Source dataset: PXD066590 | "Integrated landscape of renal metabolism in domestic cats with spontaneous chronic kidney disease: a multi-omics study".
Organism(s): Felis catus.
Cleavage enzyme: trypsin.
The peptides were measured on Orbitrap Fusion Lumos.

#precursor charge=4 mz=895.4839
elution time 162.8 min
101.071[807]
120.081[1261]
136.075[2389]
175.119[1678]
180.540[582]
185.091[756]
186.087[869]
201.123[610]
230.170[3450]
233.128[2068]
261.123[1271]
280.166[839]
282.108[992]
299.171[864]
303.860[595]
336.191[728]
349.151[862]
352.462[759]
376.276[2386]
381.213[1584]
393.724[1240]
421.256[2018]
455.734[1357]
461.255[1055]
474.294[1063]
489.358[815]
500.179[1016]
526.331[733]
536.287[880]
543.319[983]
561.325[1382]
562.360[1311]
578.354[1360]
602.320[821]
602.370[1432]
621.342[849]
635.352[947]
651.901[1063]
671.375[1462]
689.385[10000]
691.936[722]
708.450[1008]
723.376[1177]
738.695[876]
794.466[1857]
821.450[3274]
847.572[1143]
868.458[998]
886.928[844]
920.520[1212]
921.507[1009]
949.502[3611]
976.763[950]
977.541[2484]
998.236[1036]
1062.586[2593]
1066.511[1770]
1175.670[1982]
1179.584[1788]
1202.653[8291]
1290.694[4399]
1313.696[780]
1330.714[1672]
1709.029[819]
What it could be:
1) [TMT6plex]-MLSQPYLLDPSITLGQYVQPQGVSVVDFVR: 99%
PTMs: a TMT 6/10/11-plex tag on the N-terminus
Molecular formula: C161[13C]4H261N38[15N]O47S
Monoisotopic mass: 3577.9057 Da
Mass error: +0.2 ppm
Share of listed intensity explained: 65%
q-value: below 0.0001
Stretches of unproven order: M1-L2, P5-Y6, P10-V18, P20-Q21, S24-V25, F28-V29
Interpreted peaks:
101.071 immonium Q
120.081 immonium F
136.075 immonium Y
175.119 y1
185.091 int(PS)
186.087 int(GQ)
201.123 int(LS)
230.170 tag ion
233.128 int(PY-CO)
261.123 int(PY)
299.171 int(LGQ)
349.151 int(GQY)
421.256 y3
474.294 b2
536.287 y4
543.319 b3-H2O
561.325 b3
602.320 int(PYLLD)
635.352 y5
671.375 b4-H2O
689.385 b4
821.450 y7
920.520 y8
921.507 a6
949.502 b6
977.541 y9
1062.586 b7
1175.670 b8
1202.653 y11
1290.694 b9
1313.696 y12-NH3
1330.714 y12